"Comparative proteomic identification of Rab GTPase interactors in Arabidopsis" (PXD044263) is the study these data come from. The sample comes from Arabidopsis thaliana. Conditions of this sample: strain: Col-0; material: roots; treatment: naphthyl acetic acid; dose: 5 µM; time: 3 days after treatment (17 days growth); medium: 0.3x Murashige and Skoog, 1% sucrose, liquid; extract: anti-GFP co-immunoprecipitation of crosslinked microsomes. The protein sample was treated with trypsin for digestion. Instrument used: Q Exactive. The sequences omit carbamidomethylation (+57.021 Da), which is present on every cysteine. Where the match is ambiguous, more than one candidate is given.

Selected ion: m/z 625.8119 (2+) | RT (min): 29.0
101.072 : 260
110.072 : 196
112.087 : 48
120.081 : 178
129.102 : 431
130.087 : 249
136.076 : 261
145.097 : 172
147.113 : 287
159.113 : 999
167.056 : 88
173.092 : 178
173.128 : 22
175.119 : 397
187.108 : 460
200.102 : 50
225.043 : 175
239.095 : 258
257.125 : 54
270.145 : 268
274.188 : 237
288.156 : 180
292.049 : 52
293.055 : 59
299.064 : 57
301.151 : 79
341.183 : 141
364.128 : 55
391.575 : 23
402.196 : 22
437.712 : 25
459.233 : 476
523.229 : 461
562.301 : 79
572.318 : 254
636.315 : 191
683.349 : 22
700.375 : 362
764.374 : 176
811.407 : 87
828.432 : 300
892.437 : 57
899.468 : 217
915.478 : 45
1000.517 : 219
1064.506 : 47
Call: SVTAQQIGSGM(ox)R
Estimated probability: 99%
Chemical formula: C49H87N17O19S; Monoisotopic mass: 1249.6085 Da; Precursor error: +0.6 ppm; Observed mass: 1249.609 Da
Identified fragments: 101.072 = Imm-Q, 112.087 = Imm-R-17, 159.113 = a(2), 175.119 = y(1), 187.108 = b(2), 270.145 = b(3)-18, 288.156 = b(3), 301.151 = TAQ internal, 341.183 = b(4)-18, 437.712 = y(8)-18(2+), 459.233 = y(5)-64, 523.229 = y(5), 572.318 = y(6)-64, 636.315 = y(6), 700.375 = y(7)-64, 764.374 = y(7), 828.432 = y(8)-64, 892.437 = y(8), 899.468 = y(9)-64, 1000.517 = y(10)-64